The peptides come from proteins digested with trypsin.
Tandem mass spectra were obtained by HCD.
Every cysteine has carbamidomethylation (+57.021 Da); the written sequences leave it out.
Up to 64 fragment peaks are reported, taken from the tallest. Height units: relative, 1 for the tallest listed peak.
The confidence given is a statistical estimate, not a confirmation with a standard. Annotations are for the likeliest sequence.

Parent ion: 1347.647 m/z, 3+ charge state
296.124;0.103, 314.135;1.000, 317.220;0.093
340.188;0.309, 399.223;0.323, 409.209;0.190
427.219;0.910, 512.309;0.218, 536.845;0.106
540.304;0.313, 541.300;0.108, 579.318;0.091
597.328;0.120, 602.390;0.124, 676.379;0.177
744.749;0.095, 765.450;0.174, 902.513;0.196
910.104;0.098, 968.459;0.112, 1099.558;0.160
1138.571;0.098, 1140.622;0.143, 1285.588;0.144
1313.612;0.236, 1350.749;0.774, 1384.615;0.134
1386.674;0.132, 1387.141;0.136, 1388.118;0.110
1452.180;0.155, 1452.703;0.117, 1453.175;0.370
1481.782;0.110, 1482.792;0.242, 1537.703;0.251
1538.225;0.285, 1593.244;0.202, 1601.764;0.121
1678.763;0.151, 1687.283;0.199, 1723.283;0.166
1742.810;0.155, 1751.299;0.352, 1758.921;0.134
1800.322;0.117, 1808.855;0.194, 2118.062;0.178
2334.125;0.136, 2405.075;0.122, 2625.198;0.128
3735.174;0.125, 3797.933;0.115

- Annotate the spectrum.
  b(3)-H2O = 296.12, b(3) = 314.14, y(3) = 317.22, internal PEL = 340.19, a(4) = 399.22, b(4)-H2O = 409.21, b(4) = 427.22, a(5) = 512.31, b(5) = 540.30, b(6)-H2O = 579.32, b(6) = 597.33, y(6) = 602.39, y(7) = 765.45, y(8) = 902.51, b(10) = 968.46, b(12) = 1138.57, y(10) = 1140.62, y(12) = 1350.75, y(24)²⁺ = 1386.67, y(25)²⁺ = 1452.18, y(13) = 1481.78, y(30)-NH3²⁺ = 1678.76, y(30)²⁺ = 1687.28, y(32)-NH3²⁺ = 1742.81, y(32)²⁺ = 1751.30, y(15) = 1758.92, b(18) = 1808.86, y(18) = 2118.06, y(20) = 2334.13, y(23) = 2625.20

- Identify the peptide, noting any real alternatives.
  1) SPELIGAGDQGIMFGYATDETENYMPLTHHYATLLGK (prob. 99%)

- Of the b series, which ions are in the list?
  b3, b4, b5, b6, b10, b12 and b18.

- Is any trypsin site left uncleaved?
  Zero missed sites.

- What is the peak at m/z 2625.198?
  m/z 2625.198 represents y(23), namely the last 23 residues (GYATDETENYMPLTHHYATLLGK), charge 1+.